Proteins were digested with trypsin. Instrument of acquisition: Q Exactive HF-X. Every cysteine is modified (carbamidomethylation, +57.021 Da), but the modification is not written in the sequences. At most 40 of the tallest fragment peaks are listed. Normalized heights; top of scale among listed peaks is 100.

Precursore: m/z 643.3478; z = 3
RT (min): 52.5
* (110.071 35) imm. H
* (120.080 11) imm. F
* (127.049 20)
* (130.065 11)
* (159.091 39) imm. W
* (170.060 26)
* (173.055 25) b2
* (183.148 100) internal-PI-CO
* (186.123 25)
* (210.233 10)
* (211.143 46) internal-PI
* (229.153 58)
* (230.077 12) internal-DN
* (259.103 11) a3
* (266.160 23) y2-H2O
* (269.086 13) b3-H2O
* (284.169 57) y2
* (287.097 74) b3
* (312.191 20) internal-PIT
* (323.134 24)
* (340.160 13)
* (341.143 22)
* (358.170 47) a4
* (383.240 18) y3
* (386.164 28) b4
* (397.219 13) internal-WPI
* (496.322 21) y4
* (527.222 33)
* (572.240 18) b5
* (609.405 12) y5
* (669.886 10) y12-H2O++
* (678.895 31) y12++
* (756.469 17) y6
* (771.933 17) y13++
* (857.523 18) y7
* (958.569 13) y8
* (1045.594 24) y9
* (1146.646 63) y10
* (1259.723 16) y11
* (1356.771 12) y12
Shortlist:
- GDNVWPITSTTFILVHK - 99%
PTMs: none
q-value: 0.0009
Precursor neutral mass: 1927.022 Da